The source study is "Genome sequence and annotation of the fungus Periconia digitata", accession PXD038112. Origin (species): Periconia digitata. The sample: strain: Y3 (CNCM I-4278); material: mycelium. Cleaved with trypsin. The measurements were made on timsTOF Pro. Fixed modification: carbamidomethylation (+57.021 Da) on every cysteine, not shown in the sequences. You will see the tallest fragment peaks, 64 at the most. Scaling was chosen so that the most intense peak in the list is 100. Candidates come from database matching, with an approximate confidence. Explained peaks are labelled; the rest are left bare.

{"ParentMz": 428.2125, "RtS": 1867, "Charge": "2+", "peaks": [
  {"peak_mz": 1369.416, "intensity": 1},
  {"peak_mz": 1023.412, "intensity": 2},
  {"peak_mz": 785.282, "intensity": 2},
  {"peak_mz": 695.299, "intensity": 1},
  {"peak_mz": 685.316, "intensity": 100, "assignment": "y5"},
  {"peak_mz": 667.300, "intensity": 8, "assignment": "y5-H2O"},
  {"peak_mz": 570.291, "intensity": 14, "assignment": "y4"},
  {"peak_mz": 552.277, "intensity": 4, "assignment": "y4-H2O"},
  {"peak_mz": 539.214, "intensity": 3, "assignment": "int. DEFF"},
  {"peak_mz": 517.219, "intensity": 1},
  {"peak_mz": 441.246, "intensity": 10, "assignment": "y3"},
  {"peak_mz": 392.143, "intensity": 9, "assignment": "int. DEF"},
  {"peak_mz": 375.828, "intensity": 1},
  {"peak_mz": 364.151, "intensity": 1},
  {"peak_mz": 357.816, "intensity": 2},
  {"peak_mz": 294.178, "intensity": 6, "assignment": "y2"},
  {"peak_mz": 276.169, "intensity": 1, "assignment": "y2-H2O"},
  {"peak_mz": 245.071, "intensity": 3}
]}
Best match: GLDEFFK
Confidence: almost certain
Molecular formula: C41H58N8O12
Theoretical neutral mass: 854.4174 Da
Precursor error: -8.1 ppm
Cleavages seen: 4 of 6
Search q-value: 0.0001
From protein: 1,3-beta-glucanosyltransferase (PDIGIT_LOCUS5878, A0A9W4UDD3)
Species: Periconia digitata
Precursor neutral mass: 854.410 Da